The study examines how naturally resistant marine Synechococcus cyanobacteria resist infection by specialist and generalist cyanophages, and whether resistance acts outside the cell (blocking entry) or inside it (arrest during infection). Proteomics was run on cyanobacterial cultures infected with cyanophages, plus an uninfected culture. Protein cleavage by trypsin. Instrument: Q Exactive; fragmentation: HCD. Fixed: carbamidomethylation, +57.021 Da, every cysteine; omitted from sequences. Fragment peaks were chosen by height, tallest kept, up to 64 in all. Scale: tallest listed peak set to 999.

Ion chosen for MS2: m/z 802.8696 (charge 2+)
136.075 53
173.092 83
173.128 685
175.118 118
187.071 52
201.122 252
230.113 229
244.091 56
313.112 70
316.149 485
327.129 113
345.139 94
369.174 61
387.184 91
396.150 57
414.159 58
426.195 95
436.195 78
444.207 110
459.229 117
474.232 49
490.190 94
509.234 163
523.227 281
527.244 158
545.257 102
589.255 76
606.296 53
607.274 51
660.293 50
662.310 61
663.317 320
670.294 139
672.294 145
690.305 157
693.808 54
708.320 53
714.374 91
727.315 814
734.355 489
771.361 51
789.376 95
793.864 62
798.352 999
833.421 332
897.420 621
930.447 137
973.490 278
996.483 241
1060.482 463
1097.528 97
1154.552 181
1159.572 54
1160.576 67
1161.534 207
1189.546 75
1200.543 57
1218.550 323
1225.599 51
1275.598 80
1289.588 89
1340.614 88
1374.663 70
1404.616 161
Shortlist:
1) SIDAGTYVAGFSNM(+15.99)R | 99%
Modified residues: oxidation on M14 | Theoretical neutral mass: 1603.7301 Da | Bonds covered: 12 of 14 | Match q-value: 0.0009 | Peptide ends: one end was not made by the enzyme | Order not fixed by the main ion series: S1-I2, N13-M14
Annotation: 175.118 y1; 436.195 y3; 523.227 y4; 670.294 y5; 727.315 y6; 798.352 y7; 897.420 y8; 1060.482 y9; 1161.534 y10; 1218.550 y11; 1289.588 y12; 1404.616 y13; 201.122 b2; 316.149 b3; 387.184 b4; 444.207 b5; 545.257 b6; 708.320 b7; 459.229 y4-CH4SO; 606.296 y5-CH4SO; 663.317 y6-CH4SO; 734.355 y7-CH4SO; 833.421 y8-CH4SO; 996.483 y9-CH4SO; 1097.528 y10-CH4SO; 1154.552 y11-CH4SO; 1200.543 y11-H2O; 1340.614 y13-CH4SO; 693.808 y13-H2O^2; 369.174 b4-H2O; 426.195 b5-H2O; 527.244 b6-H2O; 690.305 b7-H2O; 789.376 b8-H2O; 173.128 a2; 793.864 precursor-H2O^2; 187.071 DA internal; 230.113 AGT internal; 244.091 DAG internal; 345.139 DAGT internal; 136.075 immonium Y